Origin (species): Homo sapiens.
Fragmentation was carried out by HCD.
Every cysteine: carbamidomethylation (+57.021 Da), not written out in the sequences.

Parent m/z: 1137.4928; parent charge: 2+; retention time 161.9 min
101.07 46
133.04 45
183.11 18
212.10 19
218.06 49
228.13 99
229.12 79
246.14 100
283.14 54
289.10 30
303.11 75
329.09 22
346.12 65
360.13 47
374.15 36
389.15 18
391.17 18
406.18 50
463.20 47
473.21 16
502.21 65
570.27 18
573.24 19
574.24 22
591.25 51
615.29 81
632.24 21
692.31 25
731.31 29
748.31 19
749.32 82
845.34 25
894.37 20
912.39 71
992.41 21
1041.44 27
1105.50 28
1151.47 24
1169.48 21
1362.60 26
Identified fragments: 246.14 is y(2) +QV, 406.18 is y(3) +C, 463.20 is y(4) +G, 591.25 is y(5) +Q, 692.31 is y(6) +T, 749.32 is y(7) +G, 912.39 is y(8) +Y, 1041.44 is y(9) +E, 1169.48 is y(10) +Q, 303.11 is b(3) +AAC, 374.15 is b(4) +A, 502.21 is b(5) +Q, 615.29 is b(6) +L, 845.34 is b(8) +N(+0.98)D, 992.41 is b(9) +F, 1105.50 is b(10) +L, 1362.60 is b(12) +QE, 228.13 is y(2)-H2O, 229.12 is y(2)-NH3, 389.15 is y(3)-NH3, 731.31 is y(7)-H2O, 894.37 is y(8)-H2O, 1151.47 is y(10)-H2O, 218.06 is int(GC), 289.10 is int(CQ), 346.12 is int(QGC), 360.13 is int(CAQ), 473.21 is int(CAQL), 101.07 is immonium Q, 133.04 is immonium C(cam)
Likeliest peptide: AACAQLN(+0.98)DFLQEYGTQGCQV (99%)
Mods: deamidation on N7
Calculated monoisotopic mass: 2272.9729 Da
Bonds covered: 15 of 19
Order not shown by the fragments: A1-C3, N7-D8, Q19-V20